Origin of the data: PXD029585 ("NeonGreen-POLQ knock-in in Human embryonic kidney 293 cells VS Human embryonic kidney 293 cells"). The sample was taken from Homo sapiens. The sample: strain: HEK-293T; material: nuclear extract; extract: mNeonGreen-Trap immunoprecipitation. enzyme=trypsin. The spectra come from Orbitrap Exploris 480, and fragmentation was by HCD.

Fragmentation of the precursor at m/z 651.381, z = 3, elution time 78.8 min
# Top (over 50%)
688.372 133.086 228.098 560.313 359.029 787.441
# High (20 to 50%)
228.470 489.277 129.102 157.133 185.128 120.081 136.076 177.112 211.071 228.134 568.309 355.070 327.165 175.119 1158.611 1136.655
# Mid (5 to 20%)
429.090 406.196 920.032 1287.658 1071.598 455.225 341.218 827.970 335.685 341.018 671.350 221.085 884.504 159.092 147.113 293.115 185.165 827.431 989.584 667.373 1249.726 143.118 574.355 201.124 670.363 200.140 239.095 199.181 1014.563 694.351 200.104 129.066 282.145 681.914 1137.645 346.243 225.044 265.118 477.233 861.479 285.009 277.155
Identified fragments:
  147.11 y1
  346.24 y3
  861.48 y8
  989.58 y9
  1136.66 y10
  1249.73 y11
  681.91 y12^2
  827.97 y14^2
  884.50 y15^2
  920.03 y16^2
  185.13 b2
  129.10 y1-18
  560.31 y10-17^2
  157.13 a2
  406.20 int(IYE)
  477.23 int(AIYE)
  120.08 immonium F
  136.08 immonium Y
Possible sequences:
1) IAIYELLFKEGVMVAKK - secure
Modified residues: none | Elemental formula: C93H154N20O23S | Protein match: Small ribosomal subunit protein eS10 (RPS10, P46783) | Neutral mass: 1951.121 Da | Order not shown by the fragments: Y4-E5, E10-V14, A15-K16